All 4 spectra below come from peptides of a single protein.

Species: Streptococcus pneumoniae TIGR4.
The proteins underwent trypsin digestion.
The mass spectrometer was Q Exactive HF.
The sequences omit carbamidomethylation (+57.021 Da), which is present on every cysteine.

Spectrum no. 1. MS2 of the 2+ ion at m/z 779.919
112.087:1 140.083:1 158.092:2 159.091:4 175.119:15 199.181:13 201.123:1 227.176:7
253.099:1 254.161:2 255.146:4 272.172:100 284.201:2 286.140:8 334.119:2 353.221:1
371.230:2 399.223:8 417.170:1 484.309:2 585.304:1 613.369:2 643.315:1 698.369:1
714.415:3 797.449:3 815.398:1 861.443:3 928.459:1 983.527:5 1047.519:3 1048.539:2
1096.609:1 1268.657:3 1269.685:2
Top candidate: LLGDIWM(ox)TIIDPR, 99%
Fragment matches:
ion	m/z
y2	272.172
y1	175.119
a2	199.181
internal LGD	286.140
b4	399.223
b2	227.176
y8-CH4SO	983.527
y2-NH3	255.146
imm W	159.091
y7-CH4SO	797.449
y6	714.415
y8	1047.519
y7	861.443
y11-CH4SO	1268.657
a4	371.230
y2-H2O	254.161
y1-NH3	158.092
y5	613.369
b3	284.201
y9-CH4SO	1096.609
imm R-NH3	112.087
b8-H2O	928.459

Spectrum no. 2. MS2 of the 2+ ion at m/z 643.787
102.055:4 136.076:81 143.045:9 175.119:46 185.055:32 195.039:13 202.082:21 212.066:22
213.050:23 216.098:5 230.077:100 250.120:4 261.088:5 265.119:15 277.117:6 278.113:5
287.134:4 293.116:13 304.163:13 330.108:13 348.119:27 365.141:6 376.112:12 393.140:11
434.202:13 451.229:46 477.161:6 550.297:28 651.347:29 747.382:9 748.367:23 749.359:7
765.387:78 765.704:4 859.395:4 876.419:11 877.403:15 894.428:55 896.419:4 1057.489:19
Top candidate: DNYENTVFER, 99%
Fragment matches:
ion	m/z
b2	230.077
imm Y	136.076
y6	765.387
y7	894.428
y3	451.229
y1	175.119
y5	651.347
y4	550.297
y6-NH3	748.367
b2-NH3	213.050
b2-H2O	212.066
a2	202.082
y8	1057.489
y7-NH3	877.403
y2	304.163
y3-NH3	434.202
b3-NH3	376.112
b3	393.140
y7-H2O	876.419
y6-H2O	747.382
internal FE	277.117
a3	365.141
internal NY	278.113
internal NT	216.098
y2-NH3	287.134
internal NY-CO	250.120
imm E	102.055

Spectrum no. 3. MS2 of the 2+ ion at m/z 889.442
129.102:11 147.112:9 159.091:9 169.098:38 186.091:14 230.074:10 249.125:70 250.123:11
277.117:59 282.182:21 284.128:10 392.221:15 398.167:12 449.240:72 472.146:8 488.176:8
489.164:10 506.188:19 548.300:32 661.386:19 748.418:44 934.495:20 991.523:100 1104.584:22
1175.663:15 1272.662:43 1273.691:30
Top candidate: FENDPAIGWSLVGSGTK, 99%
Fragment matches:
ion	m/z
y10	991.523
y5	449.240
a2	249.125
b2	277.117
y8	748.418
internal PA	169.098
y6	548.300
y11	1104.584
internal PAI	282.182
y9	934.495
y7	661.386
b4	506.188
y4	392.221
y12	1175.663
internal NDPA	398.167
y1-H2O	129.102
b4-NH3	489.164
y1	147.112
imm W	159.091
b4-H2O	488.176

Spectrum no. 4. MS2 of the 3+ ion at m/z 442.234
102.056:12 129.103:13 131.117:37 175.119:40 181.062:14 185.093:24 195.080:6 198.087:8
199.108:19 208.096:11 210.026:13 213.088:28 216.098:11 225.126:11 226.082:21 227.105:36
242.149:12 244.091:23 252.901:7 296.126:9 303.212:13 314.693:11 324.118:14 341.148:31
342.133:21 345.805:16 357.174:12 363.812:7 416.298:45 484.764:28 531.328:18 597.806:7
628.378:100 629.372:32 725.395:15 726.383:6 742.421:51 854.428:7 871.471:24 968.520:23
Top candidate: IQDPENPDLKR, 99%
Fragment matches:
ion	m/z
y5	628.378
y6	742.421
y3	416.298
y1	175.119
internal PE	227.105
internal QDP	341.148
internal DP	213.088
y8²⁺	484.764
internal DP-CO	185.093
y7	871.471
y8	968.520
internal QD	244.091
internal DPE	342.133
internal PE-CO	199.108
y4	531.328
y6-NH3	725.395
internal DPE-H2O	324.118
y2	303.212
imm E	102.056
b2	242.149
b3	357.174
internal QD-CO	216.098
y5²⁺	314.693
b2-NH3	225.126
y7-NH3	854.428

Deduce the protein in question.
Oligopeptide transport system permease protein AmiC (amiC, P0A4M7).

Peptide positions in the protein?
DNYENTVFER (54-63), IQDPENPDLKR (148-158), FENDPAIGWSLVGSGTK (162-178), LLGDIWMTIIDPR (477-489).

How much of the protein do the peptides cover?
Residues covered: 51; residues in the protein: 498; coverage: 10%.